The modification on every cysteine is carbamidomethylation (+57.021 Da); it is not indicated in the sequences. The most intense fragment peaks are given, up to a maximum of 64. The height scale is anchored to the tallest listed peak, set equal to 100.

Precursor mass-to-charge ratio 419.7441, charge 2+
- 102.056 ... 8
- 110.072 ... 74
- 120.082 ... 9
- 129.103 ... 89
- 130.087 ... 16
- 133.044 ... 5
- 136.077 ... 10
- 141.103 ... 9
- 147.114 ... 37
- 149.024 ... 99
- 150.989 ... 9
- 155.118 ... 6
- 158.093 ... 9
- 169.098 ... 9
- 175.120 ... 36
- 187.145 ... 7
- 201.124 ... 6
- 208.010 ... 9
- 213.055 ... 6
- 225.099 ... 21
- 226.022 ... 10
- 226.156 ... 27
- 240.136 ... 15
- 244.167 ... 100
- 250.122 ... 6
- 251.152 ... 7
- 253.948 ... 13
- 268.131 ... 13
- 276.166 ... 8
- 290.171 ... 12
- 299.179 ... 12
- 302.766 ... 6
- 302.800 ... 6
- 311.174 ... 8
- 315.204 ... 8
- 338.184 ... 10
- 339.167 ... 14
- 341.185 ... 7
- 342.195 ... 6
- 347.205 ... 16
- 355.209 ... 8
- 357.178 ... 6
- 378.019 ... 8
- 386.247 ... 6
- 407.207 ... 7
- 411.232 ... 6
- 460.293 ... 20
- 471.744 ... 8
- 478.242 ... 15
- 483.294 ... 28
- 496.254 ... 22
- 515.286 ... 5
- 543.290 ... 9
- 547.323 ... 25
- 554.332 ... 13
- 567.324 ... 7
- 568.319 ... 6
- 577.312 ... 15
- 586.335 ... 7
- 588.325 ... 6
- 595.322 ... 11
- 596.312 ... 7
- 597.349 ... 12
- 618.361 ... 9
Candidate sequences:
1. HSISAVPK	good, 95%
Theoretical neutral mass: 837.4709 Da; Precursor mass error: +3.3 ppm; Measured neutral mass: 837.474 Da; Order taken from the database: H1-S2, S4-A5
Peak assignments: immonium H 110.072, y1-H2O 129.103, y1-NH3 130.087, y1 147.114, b2 225.099, y2-H2O 226.156, y2 244.167, b3 338.184, b4-H2O 407.207, prec-NH3²⁺ 411.232, b5-H2O 478.242, y5-H2O 483.294, b5 496.254, a6 567.324, b6-H2O 577.312, b6 595.322
Probably mixed in: RKEEPASLATR, 3+, precursor 419.90. Ions: y1 175.120, y2 276.166, y3 347.205, y4 460.293, b4 543.290, y5 547.323, y6 618.361

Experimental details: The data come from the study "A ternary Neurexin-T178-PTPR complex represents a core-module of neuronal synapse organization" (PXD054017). Species in the dataset: Mus musculus and Rattus norvegicus. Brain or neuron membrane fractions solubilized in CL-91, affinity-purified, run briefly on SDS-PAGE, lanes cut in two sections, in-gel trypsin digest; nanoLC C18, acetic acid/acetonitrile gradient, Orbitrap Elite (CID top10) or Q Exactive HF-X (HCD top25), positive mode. Proteins were proteolysed with trypsin. Fragmentation was done with HCD.